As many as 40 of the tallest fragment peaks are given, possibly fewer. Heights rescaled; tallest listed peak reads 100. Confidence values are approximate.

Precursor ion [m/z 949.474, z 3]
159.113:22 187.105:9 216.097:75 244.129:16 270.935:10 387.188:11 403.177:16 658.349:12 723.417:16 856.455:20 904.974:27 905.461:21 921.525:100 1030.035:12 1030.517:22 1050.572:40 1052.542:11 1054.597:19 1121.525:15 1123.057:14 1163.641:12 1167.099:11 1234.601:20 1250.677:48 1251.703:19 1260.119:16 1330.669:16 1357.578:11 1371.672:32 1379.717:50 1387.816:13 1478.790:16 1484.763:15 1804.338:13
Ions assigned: 216.097 is b2, 387.188 is LGES internal, 856.455 is y15++, 904.974 is y16++, 1030.035 is y18++, 1121.525 is y10, 1123.057 is y20++, 1234.601 is y11, 1371.672 is y12, 1484.763 is y13
Assignment: SQLGESSVSYPNIIHIDSENLSETVK
Match confidence: strong
Could also be: n/a
Calculated mass: 2845.3981 Da; Explained intensity: 31%; Backbone bonds with an ion: 9 of 25; Source protein: Ventricular zone-expressed PH domain-containing protein homolog 1 (VEPH1, Q14D04); Residues: 501-526; Precursor neutral mass: 2845.400 Da
Apparently also in the isolation window: WSFVESLEPSHVVQVR, 2+, precursor 949.99. Ions: 921.525 is y8, 1050.572 is y9, 1250.677 is y11, 1379.717 is y12, 1478.790 is y13

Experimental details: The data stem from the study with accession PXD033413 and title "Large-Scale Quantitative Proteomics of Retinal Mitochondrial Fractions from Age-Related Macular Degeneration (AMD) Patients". Source organism: Homo sapiens. Sample conditions: material: retinal pigment epithelium, organelle-enriched fraction; clinical group: no AMD (Minnesota Grading System stage 1). Digestion: trypsin. Run on Orbitrap Fusion Lumos.